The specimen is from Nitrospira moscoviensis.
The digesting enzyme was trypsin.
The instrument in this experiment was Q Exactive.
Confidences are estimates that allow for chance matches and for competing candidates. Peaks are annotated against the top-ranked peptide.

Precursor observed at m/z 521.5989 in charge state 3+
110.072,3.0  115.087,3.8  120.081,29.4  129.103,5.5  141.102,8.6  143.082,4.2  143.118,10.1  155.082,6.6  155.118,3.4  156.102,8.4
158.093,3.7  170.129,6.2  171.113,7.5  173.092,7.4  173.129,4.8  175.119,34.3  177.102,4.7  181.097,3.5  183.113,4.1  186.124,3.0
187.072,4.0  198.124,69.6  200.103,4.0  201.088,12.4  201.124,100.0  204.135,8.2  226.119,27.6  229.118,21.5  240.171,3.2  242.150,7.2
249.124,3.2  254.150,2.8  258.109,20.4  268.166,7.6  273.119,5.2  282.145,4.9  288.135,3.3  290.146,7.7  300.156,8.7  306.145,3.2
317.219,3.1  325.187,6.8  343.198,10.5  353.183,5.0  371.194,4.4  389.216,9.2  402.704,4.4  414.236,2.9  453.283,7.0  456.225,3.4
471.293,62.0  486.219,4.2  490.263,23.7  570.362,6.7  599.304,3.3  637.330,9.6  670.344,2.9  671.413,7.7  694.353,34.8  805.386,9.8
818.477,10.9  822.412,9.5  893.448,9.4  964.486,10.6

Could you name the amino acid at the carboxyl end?
R, that is, arginine.

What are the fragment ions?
{"y1+": 175.119, "y2+": 290.146, "y3+": 389.216, "y4+": 490.263, "y5+": 637.330, "y6+": 694.353, "y7+": 822.412, "y8+": 893.448, "y9+": 964.486, "b2+": 229.118, "b3+": 300.156, "b5+": 486.219, "b6+": 599.304, "b7+": 670.344, "y1-NH3+": 158.093, "y2-NH3+": 273.119, "y7-NH3+": 805.386, "y7-H2O++": 402.704, "b3-H2O+": 282.145, "a2+": 201.124, "int(AA-CO)": 115.087, "int(AA)": 143.082, "int(GL-CO)": 143.118, "int(GL)": 171.113, "int(AE-CO)": 173.092, "int(EG)": 187.072, "int(AQ)": 200.103, "int(AE)": 201.088, "int(GLA)": 242.150, "int(FT)": 249.124, "int(AEG)": 258.109, "int(GFT-H2O)": 288.135, "int(GFT)": 306.145, "int(IAEG)": 371.194, "immonium F": 120.081}

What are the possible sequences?
DIAEGLAAQGFTVDR [99%]

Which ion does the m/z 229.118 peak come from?
The peak at m/z 229.118 is the ion b2+, which here means the first 2 residues (DI), charge 1+.

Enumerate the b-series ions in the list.
b2, b3, b5, b6 and b7.

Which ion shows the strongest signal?
At m/z 201.124 the ion is a2+, which denotes the first 2 residues (DI), charge 1+, minus CO.